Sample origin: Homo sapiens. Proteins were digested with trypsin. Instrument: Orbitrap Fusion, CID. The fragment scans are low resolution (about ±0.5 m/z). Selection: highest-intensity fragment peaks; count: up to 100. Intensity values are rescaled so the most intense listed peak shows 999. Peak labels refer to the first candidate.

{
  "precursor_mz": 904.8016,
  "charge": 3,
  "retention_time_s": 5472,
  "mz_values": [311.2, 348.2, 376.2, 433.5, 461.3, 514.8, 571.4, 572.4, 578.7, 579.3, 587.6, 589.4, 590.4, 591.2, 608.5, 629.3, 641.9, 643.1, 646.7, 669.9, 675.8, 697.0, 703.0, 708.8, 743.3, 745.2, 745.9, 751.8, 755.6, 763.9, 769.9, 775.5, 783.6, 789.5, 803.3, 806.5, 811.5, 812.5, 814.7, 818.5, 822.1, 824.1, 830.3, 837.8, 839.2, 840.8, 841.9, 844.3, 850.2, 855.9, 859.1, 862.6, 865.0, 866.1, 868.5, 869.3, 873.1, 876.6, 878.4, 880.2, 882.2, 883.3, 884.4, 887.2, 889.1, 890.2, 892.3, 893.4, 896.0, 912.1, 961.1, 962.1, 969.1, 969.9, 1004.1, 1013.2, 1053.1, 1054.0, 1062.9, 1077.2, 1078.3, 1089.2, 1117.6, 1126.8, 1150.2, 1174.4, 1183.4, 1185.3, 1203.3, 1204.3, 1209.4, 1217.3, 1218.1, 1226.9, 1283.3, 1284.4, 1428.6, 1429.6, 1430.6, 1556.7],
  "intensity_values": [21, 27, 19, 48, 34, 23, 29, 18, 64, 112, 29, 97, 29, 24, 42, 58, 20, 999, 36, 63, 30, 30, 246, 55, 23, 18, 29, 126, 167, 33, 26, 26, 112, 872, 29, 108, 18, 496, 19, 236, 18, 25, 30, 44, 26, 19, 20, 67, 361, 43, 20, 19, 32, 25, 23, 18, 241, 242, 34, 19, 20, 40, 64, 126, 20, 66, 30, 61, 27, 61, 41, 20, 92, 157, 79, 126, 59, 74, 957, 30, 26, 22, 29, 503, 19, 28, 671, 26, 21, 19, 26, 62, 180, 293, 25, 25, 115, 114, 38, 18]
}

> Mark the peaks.
m/z 348.2: y3
m/z 461.3: y4
m/z 571.4: y5-H2O
m/z 587.6: b1
m/z 589.4: y5
m/z 590.4: y5 iso1
m/z 643.1: b6^2
m/z 755.6: b8^2
m/z 775.5: y7
m/z 812.5: b9^2
m/z 876.6: b10^2
m/z 912.1: b11^2
m/z 969.9: b12^2
m/z 1013.2: b13^2
m/z 1062.9: b14^2
m/z 1126.8: b15^2
m/z 1183.4: b16^2
m/z 1218.1: b17-NH3^2 or b17-H2O^2
m/z 1226.9: b17^2
m/z 1283.3: b18^2
m/z 1428.6: y13
m/z 1429.6: y13 iso1
m/z 1556.7: y14

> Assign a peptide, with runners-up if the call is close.
[+229.1629]-K[+229.1629]YDYQQPQNQADSVQLSLE (confidence 99%)